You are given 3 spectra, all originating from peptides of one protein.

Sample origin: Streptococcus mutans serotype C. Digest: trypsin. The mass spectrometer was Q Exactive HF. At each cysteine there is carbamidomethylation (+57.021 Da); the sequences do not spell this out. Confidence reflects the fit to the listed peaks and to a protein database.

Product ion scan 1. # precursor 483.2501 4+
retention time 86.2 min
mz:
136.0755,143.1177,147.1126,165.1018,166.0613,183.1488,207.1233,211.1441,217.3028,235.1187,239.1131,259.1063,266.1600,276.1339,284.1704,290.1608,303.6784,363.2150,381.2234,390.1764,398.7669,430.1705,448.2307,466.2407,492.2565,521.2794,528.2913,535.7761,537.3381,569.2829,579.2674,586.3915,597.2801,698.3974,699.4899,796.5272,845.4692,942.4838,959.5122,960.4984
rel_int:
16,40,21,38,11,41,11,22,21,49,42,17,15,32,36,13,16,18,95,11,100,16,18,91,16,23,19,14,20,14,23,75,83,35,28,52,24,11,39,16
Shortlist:
  HTLNMVFQNFGLFPHK - 0.99
Fragment matches: 147.1126: y1 | 207.1233: int. PH-CO | 235.1187: int. PH | 239.1131: b2 | 266.1600: y2-H2O | 276.1339: int. FQ | 284.1704: y2 | 363.2150: y3-H2O | 381.2234: y3 | 390.1764: int. FQN | 448.2307: b4-H2O | 466.2407: b4 | 528.2913: y4 | 535.7761: y9-NH3++ | 569.2829: a5 | 579.2674: b5-H2O | 597.2801: b5 | 698.3974: y6 | 845.4692: y7 | 942.4838: y8-NH3 | 959.5122: y8

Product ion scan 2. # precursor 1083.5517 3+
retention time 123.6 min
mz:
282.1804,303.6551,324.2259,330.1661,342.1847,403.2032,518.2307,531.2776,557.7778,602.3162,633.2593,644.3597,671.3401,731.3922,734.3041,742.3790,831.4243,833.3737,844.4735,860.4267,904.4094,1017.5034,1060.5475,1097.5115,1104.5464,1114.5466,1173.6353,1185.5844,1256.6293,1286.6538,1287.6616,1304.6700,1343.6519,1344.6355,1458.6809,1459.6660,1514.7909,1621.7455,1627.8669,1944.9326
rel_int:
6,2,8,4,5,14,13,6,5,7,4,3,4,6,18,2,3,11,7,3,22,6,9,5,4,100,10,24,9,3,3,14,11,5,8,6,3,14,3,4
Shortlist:
  TVSKDTVITDIMPLIYDSAAPIAVTDDNNR - 0.99
Fragment matches: 282.1804: int. API | 324.2259: int. PLI | 330.1661: int. ITD | 342.1847: int. IMP | 403.2032: y3 | 518.2307: y4 | 531.2776: b5 | 557.7778: y10++ | 602.3162: int. PLIYD | 633.2593: y5 | 731.3922: b7 | 734.3041: y6 | 833.3737: y7 | 844.4735: b8 | 904.4094: y8 | 1017.5034: y9 | 1060.5475: b10 | 1097.5115: y10-NH3 | 1114.5466: y10 | 1173.6353: b11 | 1185.5844: y11 | 1256.6293: y12 | 1286.6538: b12-H2O | 1287.6616: b12-NH3 | 1304.6700: b12 | 1343.6519: y13 | 1458.6809: y14 | 1514.7909: b14 | 1621.7455: y15

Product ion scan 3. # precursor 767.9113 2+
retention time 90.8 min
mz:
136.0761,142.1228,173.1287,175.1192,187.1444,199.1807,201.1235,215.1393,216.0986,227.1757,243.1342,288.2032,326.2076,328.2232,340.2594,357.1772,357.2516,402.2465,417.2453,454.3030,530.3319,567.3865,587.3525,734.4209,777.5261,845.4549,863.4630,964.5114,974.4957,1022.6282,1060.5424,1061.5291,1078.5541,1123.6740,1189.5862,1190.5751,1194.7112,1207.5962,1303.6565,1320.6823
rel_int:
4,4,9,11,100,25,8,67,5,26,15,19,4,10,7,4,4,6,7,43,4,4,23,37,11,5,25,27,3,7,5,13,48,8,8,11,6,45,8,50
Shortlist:
  TILENTEFGLELR - 0.99
Fragment matches: 175.1192: y1 | 187.1444: a2 | 199.1807: int. IL-CO | 215.1393: b2 | 216.0986: int. NT | 227.1757: int. IL | 243.1342: int. LE | 288.2032: y2 | 328.2232: b3 | 357.1772: int. LEN | 417.2453: y3 | 530.3319: y4 | 587.3525: y5 | 734.4209: y6 | 845.4549: y7-H2O | 863.4630: y7 | 964.5114: y8 | 1060.5424: y9-H2O | 1061.5291: y9-NH3 | 1078.5541: y9 | 1189.5862: y10-H2O | 1190.5751: y10-NH3 | 1207.5962: y10 | 1303.6565: y11-NH3 | 1320.6823: y11

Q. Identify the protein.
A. Quaternary amine transport ATP-binding protein (IGS65_002935, A0AAX1K3U8).

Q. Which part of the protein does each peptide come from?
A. HTLNMVFQNFGLFPHK (105-120), TILENTEFGLELR (121-133), TVSKDTVITDIMPLIYDSAAPIAVTDDNNR (345-374).

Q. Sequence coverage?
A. covered=59; length=402 residues; coverage=15%